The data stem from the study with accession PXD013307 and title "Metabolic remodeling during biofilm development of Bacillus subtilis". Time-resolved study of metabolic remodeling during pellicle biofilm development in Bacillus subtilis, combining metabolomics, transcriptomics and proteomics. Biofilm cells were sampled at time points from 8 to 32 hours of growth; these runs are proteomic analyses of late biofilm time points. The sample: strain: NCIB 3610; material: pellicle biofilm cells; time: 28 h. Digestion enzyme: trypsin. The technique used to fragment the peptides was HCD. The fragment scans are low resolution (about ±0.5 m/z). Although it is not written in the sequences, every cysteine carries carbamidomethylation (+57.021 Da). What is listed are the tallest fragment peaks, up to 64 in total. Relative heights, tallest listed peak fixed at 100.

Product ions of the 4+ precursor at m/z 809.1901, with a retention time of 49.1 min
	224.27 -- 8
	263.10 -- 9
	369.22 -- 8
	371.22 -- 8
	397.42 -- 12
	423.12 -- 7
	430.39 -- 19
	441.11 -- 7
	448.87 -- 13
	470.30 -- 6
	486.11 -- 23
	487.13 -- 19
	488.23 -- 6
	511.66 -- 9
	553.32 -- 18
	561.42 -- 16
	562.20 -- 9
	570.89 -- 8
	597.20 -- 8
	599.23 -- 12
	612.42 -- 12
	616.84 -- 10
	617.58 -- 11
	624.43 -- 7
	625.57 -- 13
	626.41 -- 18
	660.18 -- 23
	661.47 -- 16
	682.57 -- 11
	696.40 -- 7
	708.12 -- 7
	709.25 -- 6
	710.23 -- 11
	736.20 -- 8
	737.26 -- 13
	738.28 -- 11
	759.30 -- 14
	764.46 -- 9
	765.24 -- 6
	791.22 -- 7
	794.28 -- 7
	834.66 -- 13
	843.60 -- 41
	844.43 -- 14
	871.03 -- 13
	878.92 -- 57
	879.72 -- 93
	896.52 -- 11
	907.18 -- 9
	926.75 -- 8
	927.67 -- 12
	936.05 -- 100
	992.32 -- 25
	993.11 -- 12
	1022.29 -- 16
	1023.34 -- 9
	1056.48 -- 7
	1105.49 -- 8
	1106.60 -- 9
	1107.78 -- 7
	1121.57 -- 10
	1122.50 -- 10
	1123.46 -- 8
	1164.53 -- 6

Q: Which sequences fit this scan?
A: (-17.03)-QIFDIHGLDTQIIAASIRHPQHVTEAALR
Reliability: 99%

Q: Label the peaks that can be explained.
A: y4 (430.39), y6 (660.18), y7 (759.30), y8 (896.52), y8^2 (448.87), y10 (1121.57), y10^2 (561.42), y12^2 (708.12), y13^2 (764.46), y15^2 (843.60), y18^2 (992.32), y20^2 (1106.60), y21^2 (1164.53), b6 (737.26), b6^2 (369.22), b7 (794.28), b8 (907.18), b9 (1022.29), b9^2 (511.66), b11^2 (626.41), y16^2 or y24^3 (878.92), b9 iso1 (1023.34)

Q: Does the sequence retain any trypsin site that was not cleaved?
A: Missed cleavages: 1; C-terminal to R18.